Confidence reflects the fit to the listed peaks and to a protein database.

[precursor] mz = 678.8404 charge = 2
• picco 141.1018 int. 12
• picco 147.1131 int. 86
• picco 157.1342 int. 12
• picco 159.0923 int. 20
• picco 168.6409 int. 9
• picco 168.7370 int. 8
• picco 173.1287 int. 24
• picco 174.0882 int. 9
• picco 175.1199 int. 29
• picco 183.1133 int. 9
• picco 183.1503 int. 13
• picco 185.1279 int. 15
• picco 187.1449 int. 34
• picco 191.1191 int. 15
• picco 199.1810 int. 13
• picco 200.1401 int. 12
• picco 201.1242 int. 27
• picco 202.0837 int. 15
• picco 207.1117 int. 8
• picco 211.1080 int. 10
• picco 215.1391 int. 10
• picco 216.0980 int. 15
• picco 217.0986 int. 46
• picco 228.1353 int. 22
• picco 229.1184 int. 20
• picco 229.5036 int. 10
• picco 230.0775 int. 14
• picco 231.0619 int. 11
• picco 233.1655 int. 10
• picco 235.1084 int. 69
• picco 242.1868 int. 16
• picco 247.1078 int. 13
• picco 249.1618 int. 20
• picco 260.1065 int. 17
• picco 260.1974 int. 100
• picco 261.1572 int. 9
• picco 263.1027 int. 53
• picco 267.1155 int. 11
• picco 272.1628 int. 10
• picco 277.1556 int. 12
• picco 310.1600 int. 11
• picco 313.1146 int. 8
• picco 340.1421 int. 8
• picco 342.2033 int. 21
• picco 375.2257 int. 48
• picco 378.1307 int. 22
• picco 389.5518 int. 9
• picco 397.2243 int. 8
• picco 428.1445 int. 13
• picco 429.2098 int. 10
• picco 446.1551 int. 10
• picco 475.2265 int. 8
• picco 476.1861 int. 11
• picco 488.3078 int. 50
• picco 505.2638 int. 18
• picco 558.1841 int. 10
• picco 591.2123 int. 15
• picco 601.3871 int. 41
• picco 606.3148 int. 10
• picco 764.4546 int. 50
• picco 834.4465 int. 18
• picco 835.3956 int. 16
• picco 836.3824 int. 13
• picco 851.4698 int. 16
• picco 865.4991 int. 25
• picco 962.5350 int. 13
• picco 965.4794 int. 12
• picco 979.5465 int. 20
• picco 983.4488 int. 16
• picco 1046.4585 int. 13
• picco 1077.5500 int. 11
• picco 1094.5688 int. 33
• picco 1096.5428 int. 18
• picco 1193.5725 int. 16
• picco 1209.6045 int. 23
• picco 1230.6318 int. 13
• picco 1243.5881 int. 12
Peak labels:
| m/z | ion |
|---|---|
| 147.1131 | y1 |
| 201.1242 | internal-ID-CO |
| 202.0837 | internal-DN-CO |
| 216.0980 | internal-NT |
| 229.1184 | internal-ID |
| 230.0775 | internal-DN |
| 231.0619 | internal-DD |
| 235.1084 | a2 |
| 242.1868 | y2-H2O |
| 249.1618 | internal-YI-CO |
| 260.1974 | y2 |
| 263.1027 | b2 |
| 277.1556 | internal-YI |
| 342.2033 | internal-IID |
| 375.2257 | y3 |
| 378.1307 | b3 |
| 446.1551 | internal-DDNT |
| 488.3078 | y4 |
| 505.2638 | internal-YIID |
| 601.3871 | y5 |
| 764.4546 | y6 |
| 865.4991 | y7 |
| 979.5465 | y8 |
| 1077.5500 | y9-NH3 |
| 1094.5688 | y9 |
| 1209.6045 | y10 |
Sequence: FDDNTYIIDIK - 99%
PTMs: none; Formula: C62H93N13O21; Calculated monoisotopic mass: 1355.6609 Da; Error: +3.9 ppm; Backbone bonds with an ion: 10 of 10; Residues the ladder does not order: none

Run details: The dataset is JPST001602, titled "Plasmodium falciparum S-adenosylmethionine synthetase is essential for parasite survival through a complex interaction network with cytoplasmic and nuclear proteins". Sample details: organism: Plasmodium falciparum; strain: NF54; extract: streptavidin pull-down of biotinylated proteins; method: nanoLC-MS/MS Orbitrap Exploris 480 DDA positive mode. Protease used: trypsin. The spectra were recorded with HCD fragmentation.